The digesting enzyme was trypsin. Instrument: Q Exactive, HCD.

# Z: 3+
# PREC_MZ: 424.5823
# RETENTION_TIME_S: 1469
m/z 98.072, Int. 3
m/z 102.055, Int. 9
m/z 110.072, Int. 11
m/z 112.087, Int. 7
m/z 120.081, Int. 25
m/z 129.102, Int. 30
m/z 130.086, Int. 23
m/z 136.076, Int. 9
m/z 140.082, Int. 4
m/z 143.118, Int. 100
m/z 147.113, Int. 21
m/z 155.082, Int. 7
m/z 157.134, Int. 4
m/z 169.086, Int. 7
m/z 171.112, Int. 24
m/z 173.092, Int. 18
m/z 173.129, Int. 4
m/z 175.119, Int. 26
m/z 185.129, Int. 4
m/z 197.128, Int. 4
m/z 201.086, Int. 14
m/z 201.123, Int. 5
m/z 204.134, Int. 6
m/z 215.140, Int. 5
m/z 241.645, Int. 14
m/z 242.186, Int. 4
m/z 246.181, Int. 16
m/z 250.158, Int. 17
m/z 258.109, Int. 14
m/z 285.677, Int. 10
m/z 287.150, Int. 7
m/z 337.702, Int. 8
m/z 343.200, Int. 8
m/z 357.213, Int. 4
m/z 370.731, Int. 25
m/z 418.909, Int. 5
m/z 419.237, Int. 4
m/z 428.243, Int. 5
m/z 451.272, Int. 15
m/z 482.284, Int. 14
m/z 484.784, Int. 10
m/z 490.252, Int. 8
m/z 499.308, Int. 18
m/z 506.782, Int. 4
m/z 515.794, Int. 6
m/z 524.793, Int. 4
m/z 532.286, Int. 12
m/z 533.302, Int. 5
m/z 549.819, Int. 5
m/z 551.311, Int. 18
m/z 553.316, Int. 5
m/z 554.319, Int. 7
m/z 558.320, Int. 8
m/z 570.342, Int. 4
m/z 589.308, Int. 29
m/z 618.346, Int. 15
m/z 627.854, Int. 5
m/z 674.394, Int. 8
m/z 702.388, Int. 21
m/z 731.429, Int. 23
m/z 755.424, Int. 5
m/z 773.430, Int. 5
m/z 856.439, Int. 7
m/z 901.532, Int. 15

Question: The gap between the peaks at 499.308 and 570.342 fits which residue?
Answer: The step is 71.034; alanine (A) has residue mass 71.037 and matches it.

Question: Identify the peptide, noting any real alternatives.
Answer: FRLDGIAPARR
Chance of being right: 99%
Next best: none found

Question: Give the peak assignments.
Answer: b5 (589.308), y1 (175.119), y7^2 (370.731), imm(F) (120.081), b6 (702.388), y4 (499.308), y4^2 (250.158), y4-NH3 (482.284), y4-NH3^2 (241.645), b4 (532.286), y9^2 (484.784), y5^2 (285.677), a6 (674.394), b2-NH3 (287.150), imm(R-NH3) (112.087), y10-NH3^2 (554.319), prec-NH3^3 (418.909), b7-H2O (755.424), y8^2 (428.243), y5-NH3 (553.316), b7 (773.430), y5 (570.342), y8-H2O^2 (419.237)

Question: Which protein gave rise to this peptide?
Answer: Chaperone protein DnaK (dnaK, B0ME07, Anaerostipes caccae), residues 430 to 440.

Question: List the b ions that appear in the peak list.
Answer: b4, b5, b6 and b7.